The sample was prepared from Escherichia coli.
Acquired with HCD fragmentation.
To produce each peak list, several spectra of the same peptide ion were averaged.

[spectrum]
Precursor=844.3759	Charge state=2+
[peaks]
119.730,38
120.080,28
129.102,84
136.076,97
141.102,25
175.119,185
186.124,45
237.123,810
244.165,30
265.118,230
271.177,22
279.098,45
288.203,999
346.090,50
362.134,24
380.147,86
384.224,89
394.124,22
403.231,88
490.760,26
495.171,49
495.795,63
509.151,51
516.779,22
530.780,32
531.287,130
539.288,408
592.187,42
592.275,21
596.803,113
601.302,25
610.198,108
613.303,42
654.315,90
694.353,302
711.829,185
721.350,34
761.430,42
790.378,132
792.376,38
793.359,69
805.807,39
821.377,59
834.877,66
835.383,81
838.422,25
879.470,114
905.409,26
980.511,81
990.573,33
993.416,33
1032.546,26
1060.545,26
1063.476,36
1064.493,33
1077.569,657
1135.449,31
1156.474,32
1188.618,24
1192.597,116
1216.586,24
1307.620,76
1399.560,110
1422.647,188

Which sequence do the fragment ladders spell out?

A neutral mass of 1686.737 Da follows from the precursor at m/z 844.3759 with charge 2+.

y series read C-terminus first; origin at water plus a proton (19.018):
y1 175.119: +156.101 = R
y2 288.203: +113.084 = L/I
y3 403.231: +115.028 = D
y4 531.287: +128.056 = Q
y5 694.353: +163.066 = Y
From the final y ion to the whole peptide (MH+): 993.39 = an open gap

b ions in order from the N-terminus, measured from a proton (1.007):
b2 265.118: +264.111 = perhaps T + Y (order unknown)
b3 380.147: +115.029 = D
b4 495.171: +115.024 = D
b5 610.198: +115.027 = D

The complement of y 694.353 lies 384.20 from b 610.198: an open gap

These singly charged ions give only part of the sequence: <264.111>DDD<384.20>YQDLR. L is written for L/I.

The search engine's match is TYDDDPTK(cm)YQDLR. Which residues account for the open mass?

- TY: calculated 264.111, observed 264.111
- PTK(cm): calculated 384.201, observed 384.20
The peptide's calculated mass is 1686.737 Da.

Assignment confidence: very high
Fragment matches:
175.119  y1
288.203  y2
403.231  y3
531.287  y4
694.353  y5
265.118  b2
380.147  b3
495.171  b4
610.198  b5
271.177  y2-NH3
1060.545  y8-H2O
530.780  y8-H2O++
362.134  b3-H2O
592.187  b5-H2O
237.123  a2
279.098  int(YD)
346.090  int(DDD)
394.124  int(YDD)
509.151  int(YDDD)
136.076  imm(Y)